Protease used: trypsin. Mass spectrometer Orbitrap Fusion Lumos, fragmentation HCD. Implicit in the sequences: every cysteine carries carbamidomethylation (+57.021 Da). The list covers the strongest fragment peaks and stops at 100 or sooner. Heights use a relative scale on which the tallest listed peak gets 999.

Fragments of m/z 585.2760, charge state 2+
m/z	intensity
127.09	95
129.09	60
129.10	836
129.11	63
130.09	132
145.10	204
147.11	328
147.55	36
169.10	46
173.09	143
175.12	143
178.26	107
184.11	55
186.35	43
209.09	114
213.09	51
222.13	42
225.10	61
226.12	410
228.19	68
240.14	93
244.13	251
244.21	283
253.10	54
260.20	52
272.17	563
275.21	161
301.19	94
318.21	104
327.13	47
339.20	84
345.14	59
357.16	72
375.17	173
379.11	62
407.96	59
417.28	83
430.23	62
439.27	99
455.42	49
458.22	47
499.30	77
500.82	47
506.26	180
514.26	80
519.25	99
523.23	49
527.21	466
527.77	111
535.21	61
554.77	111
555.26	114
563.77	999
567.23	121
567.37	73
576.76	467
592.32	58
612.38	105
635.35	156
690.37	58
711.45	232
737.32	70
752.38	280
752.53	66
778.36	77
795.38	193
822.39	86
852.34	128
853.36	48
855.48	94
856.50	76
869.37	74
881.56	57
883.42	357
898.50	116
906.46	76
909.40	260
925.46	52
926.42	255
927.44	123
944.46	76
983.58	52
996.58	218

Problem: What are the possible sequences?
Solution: DKMCSMVK(carb)K
Confidence in the match: 90%
Other contenders: -

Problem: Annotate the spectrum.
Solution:
y1 +K: 147.11
y2 +K(carb): 318.21
y3 +V: 417.28
y5 +SM: 635.35
y6 +C: 795.38
y7 +M: 926.42
y8++ +K: 527.77
b2 +DK: 244.13
b3 +M: 375.17
b4 +C: 535.21
b7 +SMV: 852.34
y1-H2O: 129.10
y1-NH3: 130.09
y2-NH3: 301.19
y6-NH3: 778.36
y7-NH3: 909.40
y8-NH3++: 519.25
b2-H2O: 226.12
b3-H2O: 357.16
precursor-NH3++: 576.76
int. MCS: 379.11

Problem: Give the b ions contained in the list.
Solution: b2, b3, b4 and b7.